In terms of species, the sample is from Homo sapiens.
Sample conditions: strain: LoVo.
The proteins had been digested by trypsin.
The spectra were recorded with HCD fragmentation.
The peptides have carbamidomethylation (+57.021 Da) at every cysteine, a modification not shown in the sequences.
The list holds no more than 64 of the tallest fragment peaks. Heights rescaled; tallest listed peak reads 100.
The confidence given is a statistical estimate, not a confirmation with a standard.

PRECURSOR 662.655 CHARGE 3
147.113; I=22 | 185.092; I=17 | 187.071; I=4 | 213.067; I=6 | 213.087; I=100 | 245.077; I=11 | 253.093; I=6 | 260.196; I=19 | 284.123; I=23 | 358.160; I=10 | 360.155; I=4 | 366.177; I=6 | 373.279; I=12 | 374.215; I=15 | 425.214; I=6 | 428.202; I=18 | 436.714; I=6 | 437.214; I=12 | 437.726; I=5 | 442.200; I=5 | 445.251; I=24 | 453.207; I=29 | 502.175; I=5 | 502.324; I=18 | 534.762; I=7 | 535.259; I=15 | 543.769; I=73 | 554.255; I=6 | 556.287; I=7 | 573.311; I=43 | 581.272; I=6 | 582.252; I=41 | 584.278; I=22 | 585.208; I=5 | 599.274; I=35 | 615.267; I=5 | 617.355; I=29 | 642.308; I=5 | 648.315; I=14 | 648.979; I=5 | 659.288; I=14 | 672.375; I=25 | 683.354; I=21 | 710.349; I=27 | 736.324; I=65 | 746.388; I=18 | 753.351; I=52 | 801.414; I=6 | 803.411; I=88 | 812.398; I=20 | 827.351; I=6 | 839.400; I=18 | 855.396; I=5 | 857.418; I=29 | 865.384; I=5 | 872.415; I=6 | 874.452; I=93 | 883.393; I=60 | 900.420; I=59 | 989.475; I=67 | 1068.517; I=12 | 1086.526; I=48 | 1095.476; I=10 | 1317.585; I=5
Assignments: 147.11: y1, 260.20: y2, 373.28: y3, 502.32: y4, 617.36: y5, 746.39: y6, 803.41: y7, 874.45: y8, 437.73: y8++, 989.48: y9, 1086.53: y10, 543.77: y10++, 753.35: b6, 900.42: b7, 857.42: y8-NH3, 1068.52: y10-H2O, 534.76: y10-H2O++, 535.26: y10-NH3++, 736.32: b6-NH3, 883.39: b7-NH3, 442.20: b7-NH3++, 1095.48: b9-NH3, 185.09: internal PD-CO, 187.07: internal DA, 213.09: internal PD, 245.08: internal ED, 284.12: internal PDA, 358.16: internal DEL, 360.16: internal FPD
Proposed peptide: [+43.0058]-DSLHEKFPDAGEDELLK
How sure: more likely than not
Also possible: DSLHEK[+43.0058]FPDAGEDELLK - less likely
The site of the modification is ambiguous.
Protein: Ras GTPase-activating-like protein IQGAP1 (IQGAP1, P46940) | Residues: 1169-1185